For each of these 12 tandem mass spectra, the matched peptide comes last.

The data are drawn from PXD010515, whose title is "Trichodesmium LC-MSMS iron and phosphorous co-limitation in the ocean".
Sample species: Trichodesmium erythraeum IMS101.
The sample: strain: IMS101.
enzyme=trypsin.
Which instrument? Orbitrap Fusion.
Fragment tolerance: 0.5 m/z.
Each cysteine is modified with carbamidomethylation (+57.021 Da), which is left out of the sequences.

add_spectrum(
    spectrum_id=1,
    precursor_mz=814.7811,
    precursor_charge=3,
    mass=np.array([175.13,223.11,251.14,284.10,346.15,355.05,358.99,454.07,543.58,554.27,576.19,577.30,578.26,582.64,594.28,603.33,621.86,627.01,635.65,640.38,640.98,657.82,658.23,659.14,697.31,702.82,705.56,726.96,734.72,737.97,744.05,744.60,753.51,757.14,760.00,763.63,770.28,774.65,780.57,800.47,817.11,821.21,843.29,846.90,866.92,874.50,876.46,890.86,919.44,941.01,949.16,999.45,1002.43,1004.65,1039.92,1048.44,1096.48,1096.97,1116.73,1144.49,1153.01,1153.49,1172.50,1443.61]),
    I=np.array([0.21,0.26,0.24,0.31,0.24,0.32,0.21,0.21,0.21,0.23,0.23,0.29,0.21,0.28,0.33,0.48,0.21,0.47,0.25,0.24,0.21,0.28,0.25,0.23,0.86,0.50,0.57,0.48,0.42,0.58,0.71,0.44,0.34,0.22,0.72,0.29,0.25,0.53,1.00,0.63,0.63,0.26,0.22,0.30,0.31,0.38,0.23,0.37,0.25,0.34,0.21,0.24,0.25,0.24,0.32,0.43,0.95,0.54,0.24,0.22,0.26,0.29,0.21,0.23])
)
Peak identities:
- y1, 175.13
- y6, 800.47
- y8, 1002.43
- y11++, 658.23
- y12, 1443.61
- y18++, 1039.92
- y19++, 1096.48
- y20++, 1153.49
- b2, 251.14
- b5, 577.30
- b9, 999.45
- b16++, 890.86
- b16+++, 594.28
- b17+++, 627.01
- b19+++, 702.82
- b20+++, 757.14
- b3-H2O, 346.15
- b7-H2O, 753.51
- a2, 223.11
Candidate peptides:
1. HLLGRPPLDQAEISDHVLIYR | confident

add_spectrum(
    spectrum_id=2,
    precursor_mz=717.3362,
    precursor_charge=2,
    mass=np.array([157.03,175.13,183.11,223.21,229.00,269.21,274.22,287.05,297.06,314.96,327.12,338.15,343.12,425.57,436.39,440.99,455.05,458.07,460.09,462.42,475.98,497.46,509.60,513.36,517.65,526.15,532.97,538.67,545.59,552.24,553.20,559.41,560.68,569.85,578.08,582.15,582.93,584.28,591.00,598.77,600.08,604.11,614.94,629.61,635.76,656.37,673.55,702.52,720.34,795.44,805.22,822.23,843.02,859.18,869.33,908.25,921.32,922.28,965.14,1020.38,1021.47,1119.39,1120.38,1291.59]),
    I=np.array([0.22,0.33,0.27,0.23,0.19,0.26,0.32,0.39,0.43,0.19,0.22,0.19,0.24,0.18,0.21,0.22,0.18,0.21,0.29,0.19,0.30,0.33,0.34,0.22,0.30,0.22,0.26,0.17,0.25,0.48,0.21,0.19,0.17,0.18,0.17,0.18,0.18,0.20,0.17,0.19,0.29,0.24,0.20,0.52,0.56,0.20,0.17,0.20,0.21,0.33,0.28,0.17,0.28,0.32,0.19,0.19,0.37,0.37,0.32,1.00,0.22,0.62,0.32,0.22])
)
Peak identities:
- y1, 175.13
- y2, 274.22
- y4, 475.98
- y8, 921.32
- y9, 1020.38
- y10, 1119.39
- b2, 314.96
- b4, 513.36
- b5, 600.08
- y1-H2O, 157.03
- y4-H2O, 458.07
- b2-H2O, 297.06
- b5-H2O, 582.15
- a2, 287.05
- y9 isotope, 1021.47
- y10 isotope, 1120.38
Candidate peptides:
1. QWVVSDENSDVR | confident

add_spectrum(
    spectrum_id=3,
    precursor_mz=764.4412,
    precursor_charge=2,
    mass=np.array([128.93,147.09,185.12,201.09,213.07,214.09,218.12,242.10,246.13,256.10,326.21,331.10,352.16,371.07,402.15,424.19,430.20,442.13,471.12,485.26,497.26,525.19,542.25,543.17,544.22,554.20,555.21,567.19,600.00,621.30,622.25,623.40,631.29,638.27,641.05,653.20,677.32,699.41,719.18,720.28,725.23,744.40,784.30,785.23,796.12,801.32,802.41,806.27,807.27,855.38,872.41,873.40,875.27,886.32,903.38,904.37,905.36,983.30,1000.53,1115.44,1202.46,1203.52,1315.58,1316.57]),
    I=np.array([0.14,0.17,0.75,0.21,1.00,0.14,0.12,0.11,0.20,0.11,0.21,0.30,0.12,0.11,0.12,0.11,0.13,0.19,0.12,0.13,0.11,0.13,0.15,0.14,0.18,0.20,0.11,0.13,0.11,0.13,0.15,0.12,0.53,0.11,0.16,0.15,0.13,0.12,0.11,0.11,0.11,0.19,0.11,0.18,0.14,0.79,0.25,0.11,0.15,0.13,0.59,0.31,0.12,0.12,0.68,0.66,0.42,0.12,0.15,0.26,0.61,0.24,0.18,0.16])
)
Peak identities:
- y1, 147.09
- y2, 218.12
- y3, 331.10
- y4, 430.20
- y5, 544.22
- y6, 631.29
- y7, 744.40
- y8, 801.32
- y9, 872.41
- y10, 1000.53
- y11, 1115.44
- y12, 1202.46
- y13, 1315.58
- b2, 213.07
- b3, 326.21
- b8, 784.30
- y1-H2O, 128.93
- y9-NH3, 855.38
- b6-H2O, 638.27
- a2, 185.12
- y8 isotope, 802.41
- y9 isotope, 873.40
- y12 isotope, 1203.52
- y13 isotope, 1316.57
Candidate peptides:
1. IVISDQAGLSNVLAK | confident

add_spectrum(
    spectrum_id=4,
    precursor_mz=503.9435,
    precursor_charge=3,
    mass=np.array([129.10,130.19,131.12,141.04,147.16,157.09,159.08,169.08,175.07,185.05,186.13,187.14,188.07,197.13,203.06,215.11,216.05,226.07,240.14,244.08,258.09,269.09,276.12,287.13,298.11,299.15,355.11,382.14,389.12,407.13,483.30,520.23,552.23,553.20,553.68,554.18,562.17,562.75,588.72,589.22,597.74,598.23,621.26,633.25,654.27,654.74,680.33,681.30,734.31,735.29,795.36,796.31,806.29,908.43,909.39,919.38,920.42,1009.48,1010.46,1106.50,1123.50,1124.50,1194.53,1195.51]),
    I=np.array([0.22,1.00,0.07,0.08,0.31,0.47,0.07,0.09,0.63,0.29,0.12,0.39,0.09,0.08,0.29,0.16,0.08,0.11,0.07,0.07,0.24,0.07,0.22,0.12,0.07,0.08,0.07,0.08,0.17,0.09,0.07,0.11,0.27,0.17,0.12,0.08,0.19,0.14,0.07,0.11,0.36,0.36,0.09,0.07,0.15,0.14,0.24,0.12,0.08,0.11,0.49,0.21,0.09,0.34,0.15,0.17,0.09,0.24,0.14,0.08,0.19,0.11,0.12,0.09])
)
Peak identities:
- y1, 147.16
- y2, 276.12
- y3, 389.12
- y4, 552.23
- y5, 680.33
- y6, 795.36
- y7, 908.43
- y8, 1009.48
- y9, 1123.50
- y9++, 562.17
- y10, 1194.53
- y10++, 598.23
- y11++, 654.27
- b2, 203.06
- y1-H2O, 129.10
- y2-H2O, 258.09
- y9-NH3, 1106.50
- y10-H2O++, 588.72
- b2-H2O, 185.05
- b3-H2O, 298.11
- b5-H2O, 483.30
- a2, 175.07
- y5 isotope, 681.30
- y6 isotope, 796.31
- y7 isotope, 909.39
- y8 isotope, 1010.46
- y9 isotope, 1124.50
- y10 isotope, 1195.51
Candidate peptides:
1. TTLANTLDKYIEK | confident

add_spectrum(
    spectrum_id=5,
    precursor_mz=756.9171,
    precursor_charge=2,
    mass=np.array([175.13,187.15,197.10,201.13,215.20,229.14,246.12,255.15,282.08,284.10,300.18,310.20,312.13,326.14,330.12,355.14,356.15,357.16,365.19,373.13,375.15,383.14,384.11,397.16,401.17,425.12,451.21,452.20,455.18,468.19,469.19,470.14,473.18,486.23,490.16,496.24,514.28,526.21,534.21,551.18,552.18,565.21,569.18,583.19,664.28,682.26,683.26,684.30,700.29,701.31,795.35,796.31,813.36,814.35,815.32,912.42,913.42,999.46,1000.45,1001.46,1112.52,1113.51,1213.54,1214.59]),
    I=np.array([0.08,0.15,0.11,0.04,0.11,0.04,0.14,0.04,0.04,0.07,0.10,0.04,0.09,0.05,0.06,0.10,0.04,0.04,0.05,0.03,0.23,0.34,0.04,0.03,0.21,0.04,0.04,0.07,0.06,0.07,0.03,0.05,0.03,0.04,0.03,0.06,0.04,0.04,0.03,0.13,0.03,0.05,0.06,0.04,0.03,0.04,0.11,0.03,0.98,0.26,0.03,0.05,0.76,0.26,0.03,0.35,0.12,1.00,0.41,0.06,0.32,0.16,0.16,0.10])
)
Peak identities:
- y1, 175.13
- y2, 246.12
- y3, 375.15
- y4, 490.16
- y7, 813.36
- y8, 912.42
- y9, 999.46
- y10, 1112.52
- y11, 1213.54
- b2, 187.15
- b3, 300.18
- b4, 401.17
- b5, 514.28
- y2-NH3, 229.14
- y3-H2O, 357.16
- y4-NH3, 473.18
- y6-NH3, 683.26
- y7-NH3, 796.31
- b3-H2O, 282.08
- b4-H2O, 383.14
- b5-H2O, 496.24
- b6-H2O, 583.19
- a4, 373.13
- a5, 486.23
- y6 or b7, 700.29
- y6-NH3 isotope, 684.30
- y7 isotope, 814.35
- y8 isotope, 913.42
- y9 isotope, 1000.45
- y10 isotope, 1113.51
- y11 isotope, 1214.59
Candidate peptides:
1. ADITLSVLPIDEAR | confident

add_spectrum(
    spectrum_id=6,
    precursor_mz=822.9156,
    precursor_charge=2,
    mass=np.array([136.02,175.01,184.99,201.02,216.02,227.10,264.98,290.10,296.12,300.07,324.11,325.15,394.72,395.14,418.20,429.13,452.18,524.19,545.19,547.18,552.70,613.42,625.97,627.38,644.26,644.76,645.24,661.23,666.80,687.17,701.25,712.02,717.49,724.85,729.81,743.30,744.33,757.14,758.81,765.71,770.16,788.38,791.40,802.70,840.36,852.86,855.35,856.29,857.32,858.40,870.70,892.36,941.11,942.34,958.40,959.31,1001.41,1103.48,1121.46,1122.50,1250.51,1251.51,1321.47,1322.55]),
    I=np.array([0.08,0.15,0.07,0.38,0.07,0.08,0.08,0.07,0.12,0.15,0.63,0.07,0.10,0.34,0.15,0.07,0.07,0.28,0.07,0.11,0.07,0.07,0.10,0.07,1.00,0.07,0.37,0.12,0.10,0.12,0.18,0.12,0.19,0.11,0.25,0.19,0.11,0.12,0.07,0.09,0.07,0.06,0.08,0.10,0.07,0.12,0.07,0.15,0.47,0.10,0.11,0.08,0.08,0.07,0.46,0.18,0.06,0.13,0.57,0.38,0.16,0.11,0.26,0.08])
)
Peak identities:
- y1, 175.01
- y2, 290.10
- y3, 418.20
- y4, 547.18
- y5, 644.26
- y6, 743.30
- y7, 857.32
- y7++, 429.13
- y8, 958.40
- y9, 1121.46
- y10, 1250.51
- y10++, 625.97
- y11, 1321.47
- y11++, 661.23
- b3, 324.11
- b4, 395.14
- b5, 524.19
- b6, 687.17
- b7, 788.38
- b9, 1001.41
- y7-NH3, 840.36
- y9-H2O, 1103.48
- b7-H2O, 770.16
- a3, 296.12
- Imm-Y, 136.02
- y6 isotope, 744.33
- y7 isotope, 858.40
- y8 isotope, 959.31
- y9 isotope, 1122.50
- y10 isotope, 1251.51
- y11 isotope, 1322.55
Candidate peptides:
1. [-17.0265]-QIVAEYTNVPEKDR | confident

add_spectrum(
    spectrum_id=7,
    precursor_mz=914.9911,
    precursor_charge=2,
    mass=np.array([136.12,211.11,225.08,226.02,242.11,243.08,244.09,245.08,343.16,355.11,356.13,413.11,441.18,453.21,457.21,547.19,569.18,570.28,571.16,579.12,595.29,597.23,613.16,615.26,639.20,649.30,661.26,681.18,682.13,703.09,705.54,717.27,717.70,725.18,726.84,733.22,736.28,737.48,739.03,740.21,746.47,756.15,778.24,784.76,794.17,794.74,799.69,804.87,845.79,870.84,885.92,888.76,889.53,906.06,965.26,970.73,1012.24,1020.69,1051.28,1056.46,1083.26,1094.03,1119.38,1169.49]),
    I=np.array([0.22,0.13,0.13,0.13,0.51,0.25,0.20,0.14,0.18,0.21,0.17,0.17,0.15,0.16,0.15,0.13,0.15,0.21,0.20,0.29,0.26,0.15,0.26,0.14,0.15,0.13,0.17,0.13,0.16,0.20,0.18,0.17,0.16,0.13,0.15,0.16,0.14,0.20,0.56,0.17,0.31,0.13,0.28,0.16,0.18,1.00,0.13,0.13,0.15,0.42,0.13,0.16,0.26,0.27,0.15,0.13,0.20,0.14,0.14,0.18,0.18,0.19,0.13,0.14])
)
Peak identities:
- y3, 343.16
- y7, 733.22
- y10, 1119.38
- y14++, 794.74
- b2, 242.11
- b3, 355.11
- b5, 597.23
- b2-NH3, 225.08
- p-H2O++, 906.06
Candidate peptides:
1. LQLELLEEQVGSM[+15.9949]VPK | probable

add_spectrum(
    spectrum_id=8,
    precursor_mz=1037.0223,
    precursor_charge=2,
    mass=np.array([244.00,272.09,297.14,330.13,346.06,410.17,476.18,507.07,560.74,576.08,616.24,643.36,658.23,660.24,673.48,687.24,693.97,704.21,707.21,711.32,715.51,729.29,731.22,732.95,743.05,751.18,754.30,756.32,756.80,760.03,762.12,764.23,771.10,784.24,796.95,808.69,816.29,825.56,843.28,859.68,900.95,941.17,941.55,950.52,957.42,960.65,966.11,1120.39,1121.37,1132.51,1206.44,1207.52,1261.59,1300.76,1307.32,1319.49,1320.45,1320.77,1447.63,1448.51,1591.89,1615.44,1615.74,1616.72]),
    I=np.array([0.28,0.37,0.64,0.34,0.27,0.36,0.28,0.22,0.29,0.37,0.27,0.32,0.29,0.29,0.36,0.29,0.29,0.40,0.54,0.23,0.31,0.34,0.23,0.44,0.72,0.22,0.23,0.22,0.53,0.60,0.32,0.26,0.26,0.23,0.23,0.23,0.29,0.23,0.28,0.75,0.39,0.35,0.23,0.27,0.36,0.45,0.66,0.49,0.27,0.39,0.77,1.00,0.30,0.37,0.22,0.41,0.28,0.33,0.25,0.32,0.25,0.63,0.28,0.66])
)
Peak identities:
- y6, 658.23
- y7, 729.29
- y8, 843.28
- y11, 1206.44
- y12, 1319.49
- y12++, 660.24
- y13, 1447.63
- y14++, 760.03
- y15, 1615.44
- y15++, 808.69
- b3, 244.00
- b8, 754.30
- y3-NH3, 346.06
- y7-H2O, 711.32
- y12 isotope, 1320.45
Candidate peptides:
1. DAGLTPAQISYINAHGTSTR | confident

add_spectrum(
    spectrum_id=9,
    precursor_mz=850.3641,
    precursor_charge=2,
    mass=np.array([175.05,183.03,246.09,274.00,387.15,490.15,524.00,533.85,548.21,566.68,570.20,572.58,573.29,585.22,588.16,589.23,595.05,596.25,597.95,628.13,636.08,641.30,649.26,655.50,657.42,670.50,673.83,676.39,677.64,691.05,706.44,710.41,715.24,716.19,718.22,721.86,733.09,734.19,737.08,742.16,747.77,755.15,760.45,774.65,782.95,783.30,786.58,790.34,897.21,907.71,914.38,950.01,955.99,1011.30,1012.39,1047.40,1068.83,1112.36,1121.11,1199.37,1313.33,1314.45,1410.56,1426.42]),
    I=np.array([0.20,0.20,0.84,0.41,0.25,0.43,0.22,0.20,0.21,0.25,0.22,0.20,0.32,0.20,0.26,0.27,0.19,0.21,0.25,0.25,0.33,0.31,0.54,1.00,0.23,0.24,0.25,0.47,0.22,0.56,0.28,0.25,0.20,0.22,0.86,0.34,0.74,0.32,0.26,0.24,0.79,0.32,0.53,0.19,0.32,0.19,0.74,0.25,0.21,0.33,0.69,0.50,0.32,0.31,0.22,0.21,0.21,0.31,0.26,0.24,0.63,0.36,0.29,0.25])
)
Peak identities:
- y1, 175.05
- y4, 490.15
- y7, 897.21
- y8, 1011.30
- y9, 1112.36
- y10, 1199.37
- y11, 1313.33
- y11++, 657.42
- y12, 1426.42
- b2, 274.00
- b3, 387.15
- b5, 588.16
- y6-H2O, 716.19
- b5-H2O, 570.20
- a2, 246.09
- y8 isotope, 1012.39
- y11 isotope, 1314.45
Candidate peptides:
1. CLLNSTNYEDGEER | confident

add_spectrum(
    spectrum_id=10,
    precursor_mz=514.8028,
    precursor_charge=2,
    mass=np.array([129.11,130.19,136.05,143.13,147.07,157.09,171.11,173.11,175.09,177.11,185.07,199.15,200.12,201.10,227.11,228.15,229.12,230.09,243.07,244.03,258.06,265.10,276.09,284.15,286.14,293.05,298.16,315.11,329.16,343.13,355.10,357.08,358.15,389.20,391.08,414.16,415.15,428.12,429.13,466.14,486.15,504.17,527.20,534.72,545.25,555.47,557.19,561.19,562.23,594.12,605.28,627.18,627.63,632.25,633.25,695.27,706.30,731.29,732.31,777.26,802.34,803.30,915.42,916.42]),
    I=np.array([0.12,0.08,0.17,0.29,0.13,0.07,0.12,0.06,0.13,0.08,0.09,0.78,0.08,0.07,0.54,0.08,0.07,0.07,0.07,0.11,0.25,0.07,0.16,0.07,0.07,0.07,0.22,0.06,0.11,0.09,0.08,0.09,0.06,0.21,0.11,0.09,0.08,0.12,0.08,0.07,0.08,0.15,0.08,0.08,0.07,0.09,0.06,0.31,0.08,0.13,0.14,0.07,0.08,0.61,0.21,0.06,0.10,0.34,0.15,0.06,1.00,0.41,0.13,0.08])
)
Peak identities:
- y1, 147.07
- y2, 276.09
- y3, 389.20
- y4, 504.17
- y5, 561.19
- y6, 632.25
- y7, 731.29
- y8, 802.34
- y9, 915.42
- b2, 227.11
- b3, 298.16
- y1-H2O, 129.11
- y2-H2O, 258.06
- y4-H2O, 486.15
- a2, 199.15
- y5 isotope, 562.23
- y6 isotope, 633.25
- y7 isotope, 732.31
- y8 isotope, 803.30
- y9 isotope, 916.42
Candidate peptides:
1. LLAVAGDLEK | confident

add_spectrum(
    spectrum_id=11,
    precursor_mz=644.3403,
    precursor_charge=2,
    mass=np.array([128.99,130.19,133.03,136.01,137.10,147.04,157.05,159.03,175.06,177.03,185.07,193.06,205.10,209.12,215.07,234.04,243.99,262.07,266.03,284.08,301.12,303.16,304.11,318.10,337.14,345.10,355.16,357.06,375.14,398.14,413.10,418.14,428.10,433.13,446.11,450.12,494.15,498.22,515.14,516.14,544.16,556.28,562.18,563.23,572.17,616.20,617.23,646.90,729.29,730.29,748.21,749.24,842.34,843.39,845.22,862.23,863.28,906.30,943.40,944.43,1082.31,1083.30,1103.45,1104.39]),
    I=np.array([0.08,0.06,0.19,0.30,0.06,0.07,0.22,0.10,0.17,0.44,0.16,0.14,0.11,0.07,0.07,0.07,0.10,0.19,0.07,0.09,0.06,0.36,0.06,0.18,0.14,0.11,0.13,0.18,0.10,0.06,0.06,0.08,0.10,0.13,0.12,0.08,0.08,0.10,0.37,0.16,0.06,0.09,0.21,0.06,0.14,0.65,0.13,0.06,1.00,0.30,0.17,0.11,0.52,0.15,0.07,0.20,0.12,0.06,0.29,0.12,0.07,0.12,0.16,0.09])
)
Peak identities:
- y1, 175.06
- y3, 303.16
- y4, 418.14
- y5, 515.14
- y6, 616.20
- y7, 729.29
- y8, 842.34
- y9, 943.40
- y10, 1103.45
- b2, 185.07
- b3, 345.10
- b4, 446.11
- y2-NH3, 215.07
- y5-NH3, 498.22
- b4-H2O, 428.10
- a2 or y1-H2O, 157.05
- y5 isotope, 516.14
- y6 isotope, 617.23
- y7 isotope, 730.29
- y8 isotope, 843.39
- y9 isotope, 944.43
- y10 isotope, 1104.39
Candidate peptides:
1. ALCTLITPDAGR | confident

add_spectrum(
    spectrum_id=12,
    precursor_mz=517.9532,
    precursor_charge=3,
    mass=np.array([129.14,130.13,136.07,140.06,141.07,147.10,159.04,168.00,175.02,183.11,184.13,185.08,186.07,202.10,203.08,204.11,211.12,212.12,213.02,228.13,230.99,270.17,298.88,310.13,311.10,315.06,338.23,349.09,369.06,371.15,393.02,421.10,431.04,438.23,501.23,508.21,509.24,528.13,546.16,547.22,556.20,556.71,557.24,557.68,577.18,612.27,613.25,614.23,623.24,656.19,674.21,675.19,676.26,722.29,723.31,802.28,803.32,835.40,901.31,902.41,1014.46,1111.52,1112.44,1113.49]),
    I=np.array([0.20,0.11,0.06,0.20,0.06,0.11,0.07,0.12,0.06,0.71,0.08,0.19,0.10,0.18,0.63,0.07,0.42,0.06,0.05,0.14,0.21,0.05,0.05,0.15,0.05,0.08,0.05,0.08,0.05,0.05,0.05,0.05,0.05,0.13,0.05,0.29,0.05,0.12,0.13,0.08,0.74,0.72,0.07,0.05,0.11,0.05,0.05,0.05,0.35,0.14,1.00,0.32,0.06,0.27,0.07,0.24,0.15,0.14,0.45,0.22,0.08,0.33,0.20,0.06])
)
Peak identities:
- y1, 147.10
- y3, 349.09
- y3++, 175.02
- y5, 577.18
- y6, 674.21
- y7, 802.28
- y8, 901.31
- y9, 1014.46
- y9++, 508.21
- y10, 1111.52
- y10++, 556.20
- b2, 230.99
- y6-H2O, 656.19
- b3-H2O, 310.13
- a2, 203.08
- a6, 623.24
- y6 isotope, 675.19
- y7 isotope, 803.32
- y8 isotope, 902.41
- y10 isotope, 1112.44
Candidate peptides:
1. TEPLPIVKPPMSDK | confident